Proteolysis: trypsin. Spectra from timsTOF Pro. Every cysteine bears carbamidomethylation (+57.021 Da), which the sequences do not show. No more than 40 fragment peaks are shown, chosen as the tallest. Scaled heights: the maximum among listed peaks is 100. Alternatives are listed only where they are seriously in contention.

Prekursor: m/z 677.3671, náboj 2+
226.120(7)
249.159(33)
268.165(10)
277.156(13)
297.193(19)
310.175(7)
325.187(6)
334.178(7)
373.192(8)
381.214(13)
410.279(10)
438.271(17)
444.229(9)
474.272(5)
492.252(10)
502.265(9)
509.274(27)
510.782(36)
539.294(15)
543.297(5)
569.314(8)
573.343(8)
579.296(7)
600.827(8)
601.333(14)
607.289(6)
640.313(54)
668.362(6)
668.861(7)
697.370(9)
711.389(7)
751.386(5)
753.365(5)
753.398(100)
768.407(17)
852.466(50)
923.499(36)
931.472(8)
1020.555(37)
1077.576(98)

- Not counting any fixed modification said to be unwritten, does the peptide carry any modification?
  Nope.

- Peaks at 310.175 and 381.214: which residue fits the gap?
  With a residue mass of 71.037, alanine (A) matches the gap of 71.039.

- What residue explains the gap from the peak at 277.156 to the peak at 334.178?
  The gap is 57.022, which matches glycine (G), residue mass 57.021.

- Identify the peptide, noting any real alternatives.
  {"YLGPAVLMQAYK": 0.99}

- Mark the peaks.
  226.120	int. GPA
249.159	a_2
268.165	int. LGP
277.156	b_2
310.175	y_2
325.187	int. GPAV
334.178	b_3
373.192	int. LMQ
381.214	y_3
444.229	int. LMQA
474.272	a_5
492.252	y_4-NH3
502.265	b_5
509.274	y_4
510.782	y_9 2+
539.294	y_10 2+
573.343	a_6
601.333	b_6
640.313	y_5
668.362	parent-H2O 2+
668.861	parent-NH3 2+
753.398	y_6
852.466	y_7
923.499	y_8
1020.555	y_9
1077.576	y_10

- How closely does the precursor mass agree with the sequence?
  The calculated value is m/z 677.3654, and the resulting error is +2.5 ppm.